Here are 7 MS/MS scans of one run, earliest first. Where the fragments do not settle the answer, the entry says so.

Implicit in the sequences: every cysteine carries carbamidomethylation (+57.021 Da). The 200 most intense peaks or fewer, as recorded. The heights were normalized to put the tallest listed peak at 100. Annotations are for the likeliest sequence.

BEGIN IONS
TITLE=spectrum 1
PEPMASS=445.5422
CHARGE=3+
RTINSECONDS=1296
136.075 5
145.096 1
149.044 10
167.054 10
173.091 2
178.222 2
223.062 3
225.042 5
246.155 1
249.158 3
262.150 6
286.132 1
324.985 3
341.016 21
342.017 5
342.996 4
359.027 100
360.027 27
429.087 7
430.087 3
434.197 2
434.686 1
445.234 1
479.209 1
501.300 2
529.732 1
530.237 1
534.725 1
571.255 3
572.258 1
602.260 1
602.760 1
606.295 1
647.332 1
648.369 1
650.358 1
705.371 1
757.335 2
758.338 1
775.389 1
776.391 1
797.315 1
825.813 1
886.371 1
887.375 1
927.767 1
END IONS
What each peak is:
ion	m/z
y2	262.150
y4	434.197
y5	571.255
y5 2+	286.132
y6	757.335
y7	886.371
y8 2+	479.209
y9 2+	529.732
y7-H2O 2+	434.686
y10-H2O 2+	602.260
a2	249.158
Imm-Y	136.075
y9 2+ iso1	530.237
y5 iso1	572.258
y10-H2O 2+ iso1	602.760
y6 iso1	758.338
y7 iso1	887.375
Call: LYTAEWHGDSR [very likely]
Calculated monoisotopic mass: 1333.6051 Da | Mass error: -0.3 ppm | Neutral mass: 1333.605 Da | Order not fixed by the main ion series: L1-Y2, G8-D9, S10-R11

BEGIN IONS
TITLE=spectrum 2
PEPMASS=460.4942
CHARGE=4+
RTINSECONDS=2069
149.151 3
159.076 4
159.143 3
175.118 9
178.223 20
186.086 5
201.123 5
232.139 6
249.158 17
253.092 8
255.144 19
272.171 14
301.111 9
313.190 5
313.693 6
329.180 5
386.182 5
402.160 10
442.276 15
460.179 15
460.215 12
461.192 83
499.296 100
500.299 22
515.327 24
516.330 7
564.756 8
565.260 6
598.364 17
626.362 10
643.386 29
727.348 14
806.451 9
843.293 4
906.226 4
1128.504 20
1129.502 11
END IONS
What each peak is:
ion	m/z
y1	175.118
y2	272.171
y4	442.276
y5	499.296
y6	598.364
b3	386.182
b7	727.348
b12	1128.504
b12 2+	564.756
y2-NH3	255.144
int TG	159.076
int QG	186.086
int VT	201.123
int GGAD	301.111
y5 iso1	500.299
b12 2+ iso1	565.260
b12 iso1	1129.502
Call: TFHQGGVTGGADIVGGLPR [very likely]
Calculated monoisotopic mass: 1837.9435 Da | Mass error: +2.3 ppm | Neutral mass: 1837.948 Da | Order not fixed by the main ion series: T1-H3, Q4-V7, T8-D12, G16-L17

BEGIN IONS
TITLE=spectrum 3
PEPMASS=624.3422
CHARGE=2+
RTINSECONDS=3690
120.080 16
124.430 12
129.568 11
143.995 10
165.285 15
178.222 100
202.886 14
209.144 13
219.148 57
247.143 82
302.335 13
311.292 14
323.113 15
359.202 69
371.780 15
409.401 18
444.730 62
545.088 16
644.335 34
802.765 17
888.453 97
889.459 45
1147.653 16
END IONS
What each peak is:
ion	m/z
y3	359.202
y6	644.335
y8	888.453
y8 2+	444.730
b2	247.143
a2	219.148
Imm-F	120.080
y8 iso1	889.459
Call: VFLPFGLDPSR [very likely]
Calculated monoisotopic mass: 1246.6710 Da | Mass error: -0.9 ppm | Neutral mass: 1246.670 Da | Order not fixed by the main ion series: V1-F2, P4-F5, G6-D8, P9-R11

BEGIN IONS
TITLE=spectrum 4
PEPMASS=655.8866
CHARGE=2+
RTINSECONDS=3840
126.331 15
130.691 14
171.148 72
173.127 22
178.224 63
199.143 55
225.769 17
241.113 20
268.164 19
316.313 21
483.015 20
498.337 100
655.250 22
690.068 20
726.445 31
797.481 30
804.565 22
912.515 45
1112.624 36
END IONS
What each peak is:
ion	m/z
y4	498.337
y6	726.445
y7	797.481
y8	912.515
y10	1112.624
b2	199.143
b3-H2O	268.164
a2	171.148
Call: VVSLDALDPLLR [very likely]
Calculated monoisotopic mass: 1309.7606 Da | Mass error: -1.5 ppm | Neutral mass: 1309.759 Da | Order not fixed by the main ion series: S3-L4, L7-D8, P9-R12

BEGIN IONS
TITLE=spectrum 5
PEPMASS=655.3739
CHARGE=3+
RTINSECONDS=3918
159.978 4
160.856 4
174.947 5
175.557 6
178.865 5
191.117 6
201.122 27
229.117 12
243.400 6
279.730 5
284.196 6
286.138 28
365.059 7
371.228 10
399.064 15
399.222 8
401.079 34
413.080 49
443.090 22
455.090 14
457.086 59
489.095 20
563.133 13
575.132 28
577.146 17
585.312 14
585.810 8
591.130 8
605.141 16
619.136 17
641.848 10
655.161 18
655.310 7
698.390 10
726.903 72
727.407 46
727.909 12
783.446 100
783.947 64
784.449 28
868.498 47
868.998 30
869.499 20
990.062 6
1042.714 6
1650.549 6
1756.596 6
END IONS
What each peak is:
ion	m/z
y9 2+	585.312
y10 2+	641.848
y11 2+	698.390
y12 2+	726.903
y13 2+	783.446
y15 2+	868.498
b2	229.117
b3	286.138
b4	399.222
a2	201.122
a4	371.228
int LGI	284.196
y9 2+ iso1	585.810
y12 2+ iso1	727.407
y12 2+ iso2	727.909
y13 2+ iso1	783.947
y13 2+ iso2	784.449
y15 2+ iso1	868.998
y15 2+ iso2	869.499
Call: DLGILGLLYQLPEHARR [very likely]
Calculated monoisotopic mass: 1963.1003 Da | Mass error: -0.2 ppm | Neutral mass: 1963.100 Da | Order not fixed by the main ion series: D1-L2, Y9-R17

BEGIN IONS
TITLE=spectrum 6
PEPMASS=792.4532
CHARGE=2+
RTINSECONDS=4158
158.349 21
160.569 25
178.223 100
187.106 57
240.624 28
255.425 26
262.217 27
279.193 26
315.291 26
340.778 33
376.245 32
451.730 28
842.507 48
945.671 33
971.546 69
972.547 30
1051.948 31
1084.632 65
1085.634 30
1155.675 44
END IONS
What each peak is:
ion	m/z
y7	842.507
y8	971.546
y9	1084.632
y10	1155.675
b2	187.106
y8 iso1	972.547
y9 iso1	1085.634
Call: SVLEALEEQVVVLR [very likely]
Calculated monoisotopic mass: 1582.8930 Da | Mass error: -0.7 ppm | Neutral mass: 1582.892 Da | Order not fixed by the main ion series: S1-V2, L3-E4, E8-R14

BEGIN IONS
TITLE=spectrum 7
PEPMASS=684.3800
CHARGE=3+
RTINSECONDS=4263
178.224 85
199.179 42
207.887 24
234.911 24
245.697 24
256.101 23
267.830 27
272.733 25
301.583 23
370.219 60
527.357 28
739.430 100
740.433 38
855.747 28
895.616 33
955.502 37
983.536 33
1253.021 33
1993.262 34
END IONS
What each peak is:
ion	m/z
y5	527.357
y7	739.430
y7 2+	370.219
y9	955.502
b10	983.536
a2	199.179
y7 iso1	740.433
Call: LLAEGGLLDTLTDPDGPLLK [toss-up]
Neutral mass: 2050.118 Da

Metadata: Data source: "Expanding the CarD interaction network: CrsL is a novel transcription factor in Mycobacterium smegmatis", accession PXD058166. Sample from Mycolicibacterium smegmatis. Conditions of this sample: material: cells; genotype: CarD-FLAG; treatment: anhydrotetracycline induction; dose: 1 ng/mL anhydrotetracycline; time: stationary phase (24 h); medium: Middlebrook 7H9 with 0.2% glycerol and 0.05% Tween 80; extract: anti-FLAG immunoprecipitation eluate. enzyme=trypsin. Setup: Orbitrap Fusion Lumos, HCD.